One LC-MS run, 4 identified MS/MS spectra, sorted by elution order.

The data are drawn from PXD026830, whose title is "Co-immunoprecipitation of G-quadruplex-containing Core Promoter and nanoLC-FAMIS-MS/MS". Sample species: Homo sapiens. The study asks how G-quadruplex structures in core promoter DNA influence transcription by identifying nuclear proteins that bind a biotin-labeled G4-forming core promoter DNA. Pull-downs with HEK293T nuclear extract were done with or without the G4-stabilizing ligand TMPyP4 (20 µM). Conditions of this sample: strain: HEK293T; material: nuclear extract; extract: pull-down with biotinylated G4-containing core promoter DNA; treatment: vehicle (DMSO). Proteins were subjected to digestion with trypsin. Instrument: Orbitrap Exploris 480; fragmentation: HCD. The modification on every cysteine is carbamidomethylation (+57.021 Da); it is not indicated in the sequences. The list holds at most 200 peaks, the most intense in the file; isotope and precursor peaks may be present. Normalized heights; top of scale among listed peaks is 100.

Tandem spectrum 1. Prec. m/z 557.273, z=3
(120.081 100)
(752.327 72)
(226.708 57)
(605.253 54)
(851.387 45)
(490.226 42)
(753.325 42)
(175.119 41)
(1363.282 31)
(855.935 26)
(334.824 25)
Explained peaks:
m/z 120.081: immonium F
m/z 175.119: y1
m/z 490.226: y4
m/z 605.253: y5
m/z 752.327: y6
m/z 753.325: y6 M+1
m/z 851.387: y7
Candidates: {"LQSVEYVVFDEADR": 0.90}
Mods: none
Matched intensity: 74%
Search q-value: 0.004
Source protein: ATP-dependent RNA helicase DDX54 (DDX54, Q8TDD1)
Protein positions: 238-251
Order not shown by the fragments: L1-V7, E11-D13

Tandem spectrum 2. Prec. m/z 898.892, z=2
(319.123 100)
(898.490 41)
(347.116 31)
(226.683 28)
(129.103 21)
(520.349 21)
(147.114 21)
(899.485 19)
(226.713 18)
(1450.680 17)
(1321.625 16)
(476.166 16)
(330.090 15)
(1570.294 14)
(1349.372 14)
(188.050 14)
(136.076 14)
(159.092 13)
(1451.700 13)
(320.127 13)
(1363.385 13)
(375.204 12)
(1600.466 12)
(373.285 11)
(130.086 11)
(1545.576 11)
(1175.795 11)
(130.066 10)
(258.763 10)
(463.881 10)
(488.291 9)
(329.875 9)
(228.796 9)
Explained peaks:
m/z 129.103: y1-H2O
m/z 130.086: y1-NH3
m/z 147.114: y1
m/z 159.092: immonium W
m/z 319.123: a2
m/z 320.127: a2 M+1
m/z 347.116: b2
m/z 373.285: y3
m/z 375.204: int. NLF
m/z 476.166: b3
m/z 488.291: int. NLFL
m/z 520.349: y4
m/z 1321.625: y11
m/z 1450.680: y12
Candidates: {"CWEDDDNDNLFLIK": 0.90}
Mods: only the fixed ones
Matched intensity: 52%
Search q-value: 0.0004
Source protein: Zinc finger CCHC domain-containing protein 7 (ZCCHC7, Q8N3Z6)
Protein positions: 524-537
Order not shown by the fragments: C1-W2, D4-L10

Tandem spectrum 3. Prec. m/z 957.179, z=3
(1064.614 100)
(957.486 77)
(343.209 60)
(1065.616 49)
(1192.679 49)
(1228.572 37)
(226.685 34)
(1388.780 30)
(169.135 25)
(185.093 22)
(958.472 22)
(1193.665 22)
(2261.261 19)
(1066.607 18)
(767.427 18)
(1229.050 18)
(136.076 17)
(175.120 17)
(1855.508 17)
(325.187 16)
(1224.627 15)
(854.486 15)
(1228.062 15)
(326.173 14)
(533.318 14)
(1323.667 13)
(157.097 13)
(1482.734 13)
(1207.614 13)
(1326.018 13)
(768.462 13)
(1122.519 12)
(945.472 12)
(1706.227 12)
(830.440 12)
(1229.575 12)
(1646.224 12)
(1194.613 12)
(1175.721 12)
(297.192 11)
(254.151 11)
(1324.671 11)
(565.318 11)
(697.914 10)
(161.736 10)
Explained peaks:
m/z 136.076: immonium Y
m/z 157.097: a2
m/z 175.120: y1
m/z 185.093: b2
m/z 254.151: a3
m/z 325.187: int. GPLG
m/z 326.173: int. LDP
m/z 343.209: y3
m/z 767.427: y7
m/z 830.440: b9
m/z 854.486: y8
m/z 1064.614: y10
m/z 1065.616: y10 M+1
m/z 1192.679: y12
m/z 1193.665: y25-H2O^2
m/z 1323.667: b14
m/z 1324.671: b14 M+1
m/z 1388.780: y14
Candidates: {"SPPPSPGPLGYSSVGTPVGAPLSPVLDPAR": 0.90}
Mods: none
Matched intensity: 50%
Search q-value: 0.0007
Source protein: Zinc finger protein ZIC 5 (ZIC5, Q96T25)
Protein positions: 554-583
Order not shown by the fragments: S1-P2, P3-L9, G10-V14, G15-T16, P17-V18, G19-A20, P21-L22, P24-D27, P28-A29

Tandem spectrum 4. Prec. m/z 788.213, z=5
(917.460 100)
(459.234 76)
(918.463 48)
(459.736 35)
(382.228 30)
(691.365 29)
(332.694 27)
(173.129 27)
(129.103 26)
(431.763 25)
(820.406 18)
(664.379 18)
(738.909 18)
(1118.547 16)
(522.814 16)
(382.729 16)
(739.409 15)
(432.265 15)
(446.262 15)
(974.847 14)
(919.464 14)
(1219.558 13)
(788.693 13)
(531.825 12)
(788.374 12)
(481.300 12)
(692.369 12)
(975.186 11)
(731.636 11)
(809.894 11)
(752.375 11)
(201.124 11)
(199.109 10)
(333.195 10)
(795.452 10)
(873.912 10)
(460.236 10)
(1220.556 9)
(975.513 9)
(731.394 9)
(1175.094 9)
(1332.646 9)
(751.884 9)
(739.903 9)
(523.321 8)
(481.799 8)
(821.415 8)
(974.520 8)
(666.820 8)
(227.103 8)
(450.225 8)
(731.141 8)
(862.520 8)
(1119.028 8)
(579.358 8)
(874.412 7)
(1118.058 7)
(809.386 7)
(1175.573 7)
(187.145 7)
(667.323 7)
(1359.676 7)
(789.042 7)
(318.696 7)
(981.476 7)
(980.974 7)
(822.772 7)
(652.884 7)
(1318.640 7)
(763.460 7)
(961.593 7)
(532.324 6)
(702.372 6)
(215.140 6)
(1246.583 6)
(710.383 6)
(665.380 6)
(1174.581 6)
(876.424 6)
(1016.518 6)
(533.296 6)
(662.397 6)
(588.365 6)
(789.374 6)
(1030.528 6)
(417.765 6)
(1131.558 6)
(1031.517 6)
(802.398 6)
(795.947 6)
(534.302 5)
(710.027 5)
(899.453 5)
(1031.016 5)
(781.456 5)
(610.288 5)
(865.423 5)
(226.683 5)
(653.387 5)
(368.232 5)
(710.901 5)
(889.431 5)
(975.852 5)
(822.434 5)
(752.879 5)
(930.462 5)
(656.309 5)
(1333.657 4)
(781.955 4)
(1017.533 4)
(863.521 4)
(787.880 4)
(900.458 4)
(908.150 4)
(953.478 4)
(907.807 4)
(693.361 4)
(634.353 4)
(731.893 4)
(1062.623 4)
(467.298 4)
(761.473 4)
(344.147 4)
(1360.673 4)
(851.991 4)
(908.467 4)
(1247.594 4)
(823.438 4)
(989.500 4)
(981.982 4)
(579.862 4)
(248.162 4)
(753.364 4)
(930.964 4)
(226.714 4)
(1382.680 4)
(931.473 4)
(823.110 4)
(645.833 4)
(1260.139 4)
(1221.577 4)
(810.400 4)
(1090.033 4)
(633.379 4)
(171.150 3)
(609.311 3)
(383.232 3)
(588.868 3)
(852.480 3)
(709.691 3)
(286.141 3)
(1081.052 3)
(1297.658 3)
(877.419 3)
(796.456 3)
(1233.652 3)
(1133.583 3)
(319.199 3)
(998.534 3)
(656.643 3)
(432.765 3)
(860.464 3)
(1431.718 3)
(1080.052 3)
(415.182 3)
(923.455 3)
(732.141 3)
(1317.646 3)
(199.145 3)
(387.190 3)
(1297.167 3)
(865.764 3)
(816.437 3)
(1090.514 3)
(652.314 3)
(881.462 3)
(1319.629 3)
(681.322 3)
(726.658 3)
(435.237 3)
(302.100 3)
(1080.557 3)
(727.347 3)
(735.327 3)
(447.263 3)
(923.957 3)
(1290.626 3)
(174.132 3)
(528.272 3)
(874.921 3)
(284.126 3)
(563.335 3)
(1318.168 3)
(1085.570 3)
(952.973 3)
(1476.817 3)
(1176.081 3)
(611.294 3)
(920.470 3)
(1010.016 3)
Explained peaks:
m/z 129.103: y1-H2O
m/z 171.150: int. VV-CO
m/z 173.129: a2
m/z 174.132: a2 M+1
m/z 187.145: int. TL-CO
m/z 199.109: int. PT
m/z 199.145: int. VV
m/z 201.124: b2
m/z 215.140: int. TL
m/z 227.103: int. PE
m/z 248.162: y2
m/z 284.126: int. PEG
m/z 286.141: int. DGI
m/z 302.100: int. EDG
m/z 332.694: b6^2
m/z 333.195: b6^2 M+1
m/z 344.147: int. LDD
m/z 382.228: b7^2
m/z 382.729: b7^2 M+1
m/z 383.232: b7^2 M+2
m/z 387.190: int. TSPT
m/z 415.182: int. LEDG
m/z 431.763: b8^2
m/z 432.265: b8^2 M+1
m/z 432.765: b8^2 M+2
m/z 435.237: int. PTHV
m/z 446.262: y4
m/z 447.263: y4 M+1
m/z 450.225: y9-H2O^2
m/z 459.234: y9^2
m/z 459.736: y9^2 M+1
m/z 460.236: y9^2 M+2
m/z 481.300: b9^2
m/z 481.799: b9^2 M+1
m/z 522.814: b10-H2O^2
m/z 531.825: b10^2
m/z 532.324: b10^2 M+1
m/z 533.296: y5
m/z 534.302: int. PTHVV
m/z 579.358: b11-H2O^2
m/z 579.862: b11-H2O^2 M+1
m/z 588.365: b11^2
m/z 588.868: b11^2 M+1
m/z 633.379: int. PTHVVV
m/z 634.353: y6
m/z 652.884: b12^2
m/z 653.387: b12^2 M+1
m/z 664.379: b6
m/z 665.380: b6 M+1
m/z 691.365: y7
m/z 692.369: y7 M+1
m/z 738.909: b14^2
m/z 739.409: b14^2 M+1
m/z 763.460: b7
m/z 795.452: b15^2
m/z 795.947: b15^2 M+1
m/z 796.456: b15^2 M+2
m/z 802.398: y8-H2O
m/z 820.406: y8
m/z 821.415: y8 M+1
m/z 822.434: b23^3
m/z 822.772: b23^3 M+1
m/z 823.110: b23^3 M+2
m/z 823.438: b23^3 M+3
m/z 851.991: b16^2
m/z 862.520: b8
m/z 863.521: b8 M+1
m/z 899.453: y9-H2O
m/z 900.458: y9-H2O M+1
m/z 917.460: y9
m/z 918.463: y9 M+1
m/z 919.464: y9 M+2
m/z 920.470: y9 M+3
m/z 952.973: y18^2
m/z 953.478: y18^2 M+1
m/z 961.593: b9
m/z 974.520: b27^3
m/z 974.847: b27^3 M+1
m/z 975.186: b27^3 M+2
m/z 975.513: b27^3 M+3
m/z 998.534: y10-H2O
m/z 1016.518: y10
m/z 1062.623: b10
m/z 1118.058: y21^2
m/z 1131.558: y11
m/z 1174.581: y22^2
m/z 1246.583: y12
m/z 1247.594: y12 M+1
m/z 1359.676: y13
m/z 1360.673: y13 M+1
m/z 1476.817: b14
Candidates: {"SIKPTHVVVTLEDGIIGCIHASHILDDVPEGTSPTTK": 0.99}
Mods: only the fixed ones
Matched intensity: 64%
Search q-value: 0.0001
Source protein: Protein RRP5 homolog (PDCD11, Q14690)
Protein positions: 1045-1081
Order not shown by the fragments: S1-I2, K3-H6, D13-G14, G17-I19, H20-H23, P34-T35, T36-K37